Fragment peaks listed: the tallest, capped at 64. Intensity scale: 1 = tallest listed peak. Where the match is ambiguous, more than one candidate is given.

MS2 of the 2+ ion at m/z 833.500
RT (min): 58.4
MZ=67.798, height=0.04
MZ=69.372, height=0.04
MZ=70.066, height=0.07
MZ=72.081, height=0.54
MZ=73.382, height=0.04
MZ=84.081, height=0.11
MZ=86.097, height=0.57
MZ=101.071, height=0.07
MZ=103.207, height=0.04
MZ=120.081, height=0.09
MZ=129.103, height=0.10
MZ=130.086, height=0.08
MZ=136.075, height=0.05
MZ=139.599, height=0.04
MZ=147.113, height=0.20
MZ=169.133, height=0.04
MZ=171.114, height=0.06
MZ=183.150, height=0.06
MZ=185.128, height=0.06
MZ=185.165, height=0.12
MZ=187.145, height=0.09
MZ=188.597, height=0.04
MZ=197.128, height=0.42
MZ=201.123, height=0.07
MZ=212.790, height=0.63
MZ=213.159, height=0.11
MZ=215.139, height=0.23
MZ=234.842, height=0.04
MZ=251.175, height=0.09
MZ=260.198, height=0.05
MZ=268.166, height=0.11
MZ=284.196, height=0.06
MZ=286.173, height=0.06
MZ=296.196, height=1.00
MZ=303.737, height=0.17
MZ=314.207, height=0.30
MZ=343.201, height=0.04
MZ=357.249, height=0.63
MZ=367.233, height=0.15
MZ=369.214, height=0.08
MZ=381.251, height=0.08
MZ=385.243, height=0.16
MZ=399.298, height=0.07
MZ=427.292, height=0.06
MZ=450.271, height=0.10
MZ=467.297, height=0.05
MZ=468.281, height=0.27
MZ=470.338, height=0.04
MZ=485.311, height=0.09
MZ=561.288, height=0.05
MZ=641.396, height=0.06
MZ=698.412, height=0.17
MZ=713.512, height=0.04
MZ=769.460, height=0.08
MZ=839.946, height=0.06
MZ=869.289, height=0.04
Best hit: ITVIATGLQAGGVQPLK [99%]
Modified residues: none; Elemental formula: C75H132N20O22; Monoisotopic mass: 1664.9825 Da; Bonds covered: 10 of 16; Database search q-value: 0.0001; Protein: Cell division protein FtsZ (ftsZ, A0A3F3GWZ9); Order not shown by the fragments: I1-T2, A5-Q9, G12-V13
Peak labels: 296.196 (b3-H2O) | 357.249 (y3) | 86.097 (imm L/I) | 72.081 (imm V) | 197.128 (b2-H2O) | 314.207 (b3) | 468.281 (y4-NH3) | 215.139 (b2) | 147.113 (y1) | 698.412 (y7) | 385.243 (TVIA internal) | 185.165 (VI-CO internal) | 213.159 (VI internal) | 84.081 (imm K-NH3) | 129.103 (y1-H2O) | 187.145 (a2) | 485.311 (y4) | 769.460 (y8) | 130.086 (y1-NH3) | 201.123 (TV internal) | 70.066 (imm P) | 101.071 (imm Q) | 399.298 (a4) | 427.292 (b4) | 284.196 (VIA internal) | 185.128 (IA internal) | 641.396 (y6) | 171.114 (GL internal) | 260.198 (y2) | 467.297 (y4-H2O)

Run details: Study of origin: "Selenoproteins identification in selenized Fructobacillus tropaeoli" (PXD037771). Sample species: Fructobacillus tropaeoli. Conditions of this sample: strain: CRL 2034; material: cell-free extract; medium: MRSf; time: 24 h growth; extract: size-exclusion chromatography selenium peak fraction, trypsin digest. Cleavage enzyme: trypsin. The fragmentation method was HCD, and the measurements were made on Q Exactive HF.